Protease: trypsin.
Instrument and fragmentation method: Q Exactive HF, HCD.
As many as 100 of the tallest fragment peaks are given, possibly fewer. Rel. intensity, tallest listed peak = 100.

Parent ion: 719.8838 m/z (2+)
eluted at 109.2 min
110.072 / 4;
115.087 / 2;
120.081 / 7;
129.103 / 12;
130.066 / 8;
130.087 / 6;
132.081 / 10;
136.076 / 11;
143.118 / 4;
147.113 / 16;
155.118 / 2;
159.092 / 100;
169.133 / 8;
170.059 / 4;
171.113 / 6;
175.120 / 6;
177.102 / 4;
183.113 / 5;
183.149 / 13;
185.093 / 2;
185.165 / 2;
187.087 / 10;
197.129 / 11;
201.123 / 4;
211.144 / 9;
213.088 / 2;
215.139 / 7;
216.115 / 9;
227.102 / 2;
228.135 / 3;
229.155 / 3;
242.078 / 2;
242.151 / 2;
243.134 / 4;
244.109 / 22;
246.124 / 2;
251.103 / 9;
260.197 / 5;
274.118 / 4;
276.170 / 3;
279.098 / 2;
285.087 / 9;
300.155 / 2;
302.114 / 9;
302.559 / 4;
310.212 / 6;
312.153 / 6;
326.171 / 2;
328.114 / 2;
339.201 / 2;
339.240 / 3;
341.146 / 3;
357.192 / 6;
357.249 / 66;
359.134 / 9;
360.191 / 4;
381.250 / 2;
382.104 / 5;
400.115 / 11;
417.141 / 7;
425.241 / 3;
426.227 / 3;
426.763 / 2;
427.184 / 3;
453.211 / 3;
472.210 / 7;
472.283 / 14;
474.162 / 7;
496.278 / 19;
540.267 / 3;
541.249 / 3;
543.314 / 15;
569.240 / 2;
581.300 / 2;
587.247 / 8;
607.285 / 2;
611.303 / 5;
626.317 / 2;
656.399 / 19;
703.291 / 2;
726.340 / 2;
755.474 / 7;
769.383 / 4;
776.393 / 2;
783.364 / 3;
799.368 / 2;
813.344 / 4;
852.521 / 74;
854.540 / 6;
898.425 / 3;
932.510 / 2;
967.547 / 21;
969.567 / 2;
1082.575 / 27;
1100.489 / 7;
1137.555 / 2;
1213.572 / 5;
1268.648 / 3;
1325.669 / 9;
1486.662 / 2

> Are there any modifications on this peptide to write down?
No, there is none to report.

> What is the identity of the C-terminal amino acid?
K, that is, lysine.

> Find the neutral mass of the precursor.
1437.753 Da, which is the difference m/z − 1.00728 multiplied by 2.

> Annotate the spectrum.
147.113 (y1); 260.197 (y2); 357.249 (y3); 543.314 (y5); 656.399 (y6); 755.474 (y7); 852.521 (y8); 426.763 (y8(2+)); 967.547 (y9); 1082.575 (y10); 1268.648 (y11); 1325.669 (y12); 171.113 (b2); 357.192 (b3); 587.247 (b5); 783.364 (b7); 129.103 (y1-H2O); 130.087 (y1-NH3); 339.240 (y3-H2O); 626.317 (y11-NH3(2+)); 569.240 (b5-H2O); 143.118 (a2); 169.133 (internal PV-CO); 183.149 (internal PL-CO); 185.093 (internal DP-CO); 197.129 (internal PV); 211.144 (internal PL); 213.088 (internal DP); 216.115 (internal GW-CO); 244.109 (internal GW); 274.118 (internal WD-CO); 300.155 (internal LAD); 302.114 (internal WD); 310.212 (internal PVL); 312.153 (internal DPV); 326.171 (internal DPL); 328.114 (internal DDP); 359.134 (internal GWD); 381.250 (internal PVLA); 417.141 (internal WDD); 425.241 (internal DPVL); 427.184 (internal DDPV); 474.162 (internal GWDD); 496.278 (internal PVLAD); 159.092 (Imm-W)

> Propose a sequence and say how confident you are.
LGWDDPVLADPLK, probability 99%

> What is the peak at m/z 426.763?
The ion y8(2+) accounts for m/z 426.763: the last 8 residues (PVLADPLK), charge 2+.

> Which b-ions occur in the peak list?
b2, b3, b5 and b7.

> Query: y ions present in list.
y1, y2, y3, y5, y6, y7, y8, y9, y10, y11 and y12.

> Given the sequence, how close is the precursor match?
Using the theoretical m/z of 719.8825, one obtains an error of +1.9 ppm.